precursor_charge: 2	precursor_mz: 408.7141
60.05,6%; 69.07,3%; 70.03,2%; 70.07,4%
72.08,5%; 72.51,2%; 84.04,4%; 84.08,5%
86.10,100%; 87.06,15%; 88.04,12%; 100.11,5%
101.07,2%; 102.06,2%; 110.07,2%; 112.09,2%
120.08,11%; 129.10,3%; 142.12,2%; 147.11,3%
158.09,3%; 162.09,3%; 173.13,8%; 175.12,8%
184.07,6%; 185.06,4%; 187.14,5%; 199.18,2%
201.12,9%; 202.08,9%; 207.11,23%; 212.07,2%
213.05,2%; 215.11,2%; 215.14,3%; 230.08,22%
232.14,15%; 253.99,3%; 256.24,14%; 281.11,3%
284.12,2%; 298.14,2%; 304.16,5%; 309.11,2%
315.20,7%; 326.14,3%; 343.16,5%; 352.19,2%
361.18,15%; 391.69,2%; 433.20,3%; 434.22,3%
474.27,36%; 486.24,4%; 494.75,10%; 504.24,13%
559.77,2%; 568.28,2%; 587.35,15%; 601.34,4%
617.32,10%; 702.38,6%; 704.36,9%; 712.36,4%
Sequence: NDILEGR (prob. 0.99)
Theoretical neutral mass: 815.4137 Da
Cleavages seen: 6 of 6
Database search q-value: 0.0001
Neutral mass: 815.414 Da
Explained peaks:
- 84.04: imm(E-H2O)
- 86.10: imm(L/I)
- 87.06: a1
- 88.04: imm(D)
- 102.06: imm(E)
- 112.09: imm(R-NH3)
- 158.09: y1-NH3
- 175.12: y1
- 202.08: a2
- 212.07: b2-H2O
- 213.05: b2-NH3
- 215.11: y2-NH3
- 230.08: b2
- 232.14: y2
- 343.16: b3
- 361.18: y3
- 474.27: y4
- 587.35: y5
- 702.38: y6

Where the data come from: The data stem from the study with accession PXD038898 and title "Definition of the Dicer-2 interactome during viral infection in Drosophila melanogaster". The origin of the sample is Drosophila melanogaster. Sample details: material: whole adult flies; extract: anti-GFP immunoprecipitate. Digest: trypsin. Note that the instrument was Q Exactive.